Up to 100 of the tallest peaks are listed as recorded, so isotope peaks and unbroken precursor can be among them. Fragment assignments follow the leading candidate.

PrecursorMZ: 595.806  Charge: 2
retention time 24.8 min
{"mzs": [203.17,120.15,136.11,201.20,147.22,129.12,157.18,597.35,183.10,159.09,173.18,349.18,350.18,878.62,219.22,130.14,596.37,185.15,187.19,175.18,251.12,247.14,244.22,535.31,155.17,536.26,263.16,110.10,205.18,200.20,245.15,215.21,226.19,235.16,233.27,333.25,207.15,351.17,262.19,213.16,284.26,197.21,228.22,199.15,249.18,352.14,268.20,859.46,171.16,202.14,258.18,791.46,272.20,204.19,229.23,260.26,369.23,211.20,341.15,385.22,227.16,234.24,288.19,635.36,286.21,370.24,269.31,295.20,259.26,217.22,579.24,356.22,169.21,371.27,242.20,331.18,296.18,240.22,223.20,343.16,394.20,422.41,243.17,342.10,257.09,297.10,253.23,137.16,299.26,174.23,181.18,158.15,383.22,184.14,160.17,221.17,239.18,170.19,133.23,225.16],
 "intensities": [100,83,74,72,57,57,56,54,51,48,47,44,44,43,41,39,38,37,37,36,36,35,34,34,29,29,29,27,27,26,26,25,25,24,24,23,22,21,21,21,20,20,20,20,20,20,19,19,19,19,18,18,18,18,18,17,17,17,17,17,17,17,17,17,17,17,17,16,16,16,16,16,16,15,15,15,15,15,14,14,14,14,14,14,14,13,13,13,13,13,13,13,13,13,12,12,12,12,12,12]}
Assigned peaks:
147.22  y1 +K
262.19  y2 +D
349.18  y3 +S
535.31  y4 +W
201.20  b2 +EA
129.12  y1-H2O
183.10  b2-H2O
383.22  b4-H2O
173.18  a2
286.21  a3
159.09  imm. W
Interpretation: EAISGVVWSDK (confidence 0.99)
Molecular formula: C53H83N13O18; Calculated monoisotopic mass: 1189.5979 Da; Backbone bonds with an ion: 5 of 10; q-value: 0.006; Species: Apis mellifera

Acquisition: The biological material was derived from Apis mellifera. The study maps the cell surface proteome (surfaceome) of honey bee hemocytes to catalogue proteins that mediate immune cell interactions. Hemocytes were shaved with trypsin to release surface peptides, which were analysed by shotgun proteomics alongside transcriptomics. Sample conditions: material: hemocytes; extract: cell-surface tryptic shaving peptides. The digestion used trypsin. Acquisition: HCD on Orbitrap Exploris 240. Low-resolution MS/MS; allow 0.5 m/z on fragment masses.